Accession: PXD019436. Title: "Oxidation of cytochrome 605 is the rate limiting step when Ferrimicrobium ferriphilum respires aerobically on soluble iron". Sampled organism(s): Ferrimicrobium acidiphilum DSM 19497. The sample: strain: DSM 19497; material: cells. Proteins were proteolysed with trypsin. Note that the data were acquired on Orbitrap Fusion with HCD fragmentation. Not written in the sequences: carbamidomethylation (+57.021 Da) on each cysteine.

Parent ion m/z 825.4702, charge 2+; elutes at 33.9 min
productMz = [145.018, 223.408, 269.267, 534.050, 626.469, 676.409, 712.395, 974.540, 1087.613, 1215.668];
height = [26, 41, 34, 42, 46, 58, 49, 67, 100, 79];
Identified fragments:
676.409 → b6+
712.395 → y14++
974.540 → y10+
1087.613 → y11+
1215.668 → y12+
Candidate peptides:
1. IIAHQIAASTDLIAGR (90%)
PTMs: none
Mass error: -0.1 ppm
Bond coverage: 4 of 15
From protein: DUF5666 domain-containing protein (FEAC_27730, A0A0D8FQR7)
Protein positions: 191-206
Organism: Ferrimicrobium acidiphilum
Precursor neutral mass: 1648.926 Da
Residues the ladder does not order: A3-H4, A7-R16